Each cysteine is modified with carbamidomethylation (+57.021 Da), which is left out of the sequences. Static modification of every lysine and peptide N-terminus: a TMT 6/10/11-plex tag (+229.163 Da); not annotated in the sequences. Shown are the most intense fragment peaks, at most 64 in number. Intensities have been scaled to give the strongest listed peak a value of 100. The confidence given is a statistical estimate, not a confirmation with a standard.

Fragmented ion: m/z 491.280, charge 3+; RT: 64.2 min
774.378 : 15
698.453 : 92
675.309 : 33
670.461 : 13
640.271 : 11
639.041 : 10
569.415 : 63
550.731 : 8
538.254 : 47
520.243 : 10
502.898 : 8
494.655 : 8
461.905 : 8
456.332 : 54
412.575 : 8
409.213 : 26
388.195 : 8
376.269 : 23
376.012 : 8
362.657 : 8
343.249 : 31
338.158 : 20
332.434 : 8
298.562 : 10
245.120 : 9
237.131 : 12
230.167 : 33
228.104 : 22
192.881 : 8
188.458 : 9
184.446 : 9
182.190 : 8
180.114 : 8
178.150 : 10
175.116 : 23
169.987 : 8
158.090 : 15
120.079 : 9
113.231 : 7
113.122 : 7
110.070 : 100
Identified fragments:
110.070 imm H
698.453 b4
569.415 b3
456.332 b2
538.254 y4
675.309 y5
230.167 intact tag
343.249 b1
409.213 y3
175.116 y1
338.158 y5^2
774.378 y6
158.090 y1-17
670.461 a4
237.131 internal VH
520.243 y4-18
245.120 y2-17
120.079 imm F
Possible identities: {"LILEVHQ[Deamidated]FSR": "99%"}
Modifications: deamidation on Q7
Theoretical neutral mass: 1470.8398 Da
Share of listed intensity explained: 73%
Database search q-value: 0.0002
Protein: Spectrin beta chain, non-erythrocytic 1 (Sptbn1, Q62261)
Position in protein: 2015-2024
Taxon: Mus musculus
Neutral mass: 1470.818 Da

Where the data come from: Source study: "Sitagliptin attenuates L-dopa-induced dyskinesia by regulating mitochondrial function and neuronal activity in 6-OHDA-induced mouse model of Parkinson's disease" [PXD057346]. Sample: Mus musculus. Striatal proteins digested on S-Trap with trypsin/LysC, TMT 11-plex labelled, pooled, high-pH reversed-phase fractionated into 24 fractions; nanoLC on C18 with Orbitrap Exploris 240 plus FAIMS Pro (CV -45/-60), HCD MS/MS. Conditions of this sample: run type: fraction series; material: striatum; mixed conditions: vehicle + L-dopa and sitagliptin + L-dopa; fraction: fraction 07. Protease: trypsin. Measured on Orbitrap Exploris 240 (HCD).